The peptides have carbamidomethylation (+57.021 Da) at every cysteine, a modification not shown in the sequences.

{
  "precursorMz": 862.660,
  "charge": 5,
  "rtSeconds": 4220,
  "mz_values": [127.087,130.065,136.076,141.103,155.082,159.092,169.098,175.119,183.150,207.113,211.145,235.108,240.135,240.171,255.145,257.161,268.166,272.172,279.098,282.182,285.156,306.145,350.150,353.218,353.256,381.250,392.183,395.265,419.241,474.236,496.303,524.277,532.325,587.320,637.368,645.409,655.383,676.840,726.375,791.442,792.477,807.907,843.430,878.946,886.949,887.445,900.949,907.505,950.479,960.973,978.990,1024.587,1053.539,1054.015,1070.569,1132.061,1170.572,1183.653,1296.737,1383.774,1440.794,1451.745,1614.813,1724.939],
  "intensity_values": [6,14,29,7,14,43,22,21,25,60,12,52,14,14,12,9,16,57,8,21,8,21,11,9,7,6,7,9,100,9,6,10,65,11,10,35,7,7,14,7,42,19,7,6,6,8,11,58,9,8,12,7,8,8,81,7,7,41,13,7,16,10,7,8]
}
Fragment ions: y1 +R = 175.119, y2 +P = 272.172, y3 +F = 419.241, y4 +L = 532.325, y5 +L = 645.409, y6 +F = 792.477, y7 +D = 907.505, y8 +Y = 1070.569, y9 +L = 1183.653, y10 +L = 1296.737, y11 +S = 1383.774, y12 +G = 1440.794, y16 = 1724.939, y19++ +PII = 1024.587, b2 +SF = 235.108, b3 +A = 306.145, b5 +PA = 474.236, b6 +I = 587.320, b16++ = 878.946, y2-NH3 = 255.145, y8-NH3 = 1053.539, a2 = 207.113, internal GP-CO = 127.087, internal AP-CO = 141.103, internal GP = 155.082, internal AP = 169.098, internal PI-CO = 183.150, internal PI = 211.145, internal APA = 240.135, internal GPI = 268.166, internal YD = 279.098, internal PAI = 282.182, internal IGGG = 285.156, internal YW = 350.150, internal APAI = 353.218, internal GPII = 381.250, internal LYD = 392.183, internal PAIL = 395.265, imm Y = 136.076, imm W = 159.092
Possible sequences: {"SFAPAILTGNFTNHWVYWVGPIIGGGLGSLLYDFLLFPR": 0.99}
Mods: none
Calculated monoisotopic mass: 4308.2564 Da
Share of listed intensity explained: 81%
Backbone bonds with an ion: 19 of 38
Source protein: Lens fiber major intrinsic protein (MIP, P30301)
Residues: 188-226
Measured neutral mass: 4308.264 Da

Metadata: Material from Homo sapiens was analysed. Sample details: material: lens fiber cells; extract: urea-soluble fraction. Proteins were subjected to digestion with trypsin. Fragmentation by HCD; spectra measured on Q Exactive.